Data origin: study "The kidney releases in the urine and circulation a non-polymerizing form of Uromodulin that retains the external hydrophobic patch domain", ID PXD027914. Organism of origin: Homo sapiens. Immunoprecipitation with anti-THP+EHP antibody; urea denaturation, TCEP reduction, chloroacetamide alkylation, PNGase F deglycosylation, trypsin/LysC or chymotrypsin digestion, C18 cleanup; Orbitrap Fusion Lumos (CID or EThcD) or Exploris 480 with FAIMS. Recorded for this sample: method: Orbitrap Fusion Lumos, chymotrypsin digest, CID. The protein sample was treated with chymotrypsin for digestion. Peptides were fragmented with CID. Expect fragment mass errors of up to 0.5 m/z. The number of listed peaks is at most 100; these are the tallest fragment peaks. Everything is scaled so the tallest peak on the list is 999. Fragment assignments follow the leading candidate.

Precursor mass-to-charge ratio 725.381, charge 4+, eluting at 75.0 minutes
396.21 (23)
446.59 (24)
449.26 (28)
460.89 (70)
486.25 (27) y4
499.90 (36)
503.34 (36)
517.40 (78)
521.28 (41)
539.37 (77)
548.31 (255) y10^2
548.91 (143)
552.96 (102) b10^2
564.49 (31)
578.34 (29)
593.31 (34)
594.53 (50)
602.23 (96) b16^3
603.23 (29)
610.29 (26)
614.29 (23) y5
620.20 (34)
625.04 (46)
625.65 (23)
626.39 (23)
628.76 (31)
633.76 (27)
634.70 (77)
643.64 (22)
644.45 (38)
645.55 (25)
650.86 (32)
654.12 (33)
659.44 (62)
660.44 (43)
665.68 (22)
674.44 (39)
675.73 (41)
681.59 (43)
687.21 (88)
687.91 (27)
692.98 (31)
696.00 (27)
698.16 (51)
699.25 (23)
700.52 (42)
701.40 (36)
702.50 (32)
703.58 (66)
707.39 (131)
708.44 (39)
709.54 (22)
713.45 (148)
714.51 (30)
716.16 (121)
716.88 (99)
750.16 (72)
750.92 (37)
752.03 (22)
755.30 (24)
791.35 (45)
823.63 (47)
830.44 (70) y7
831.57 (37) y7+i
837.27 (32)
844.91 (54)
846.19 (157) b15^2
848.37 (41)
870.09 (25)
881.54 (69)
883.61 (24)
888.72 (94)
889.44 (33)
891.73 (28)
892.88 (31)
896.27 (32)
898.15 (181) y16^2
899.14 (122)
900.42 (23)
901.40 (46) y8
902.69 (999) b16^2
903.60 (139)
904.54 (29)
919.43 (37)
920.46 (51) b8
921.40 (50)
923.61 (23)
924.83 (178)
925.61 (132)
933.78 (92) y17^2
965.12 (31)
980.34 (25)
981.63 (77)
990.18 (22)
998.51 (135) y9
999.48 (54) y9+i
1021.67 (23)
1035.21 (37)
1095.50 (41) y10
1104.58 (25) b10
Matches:
1. HIRAIAEELAPERGFLPPASEKHGSW (99%)
Backbone bonds with an ion: 10 of 25; Neutral mass: 2897.495 Da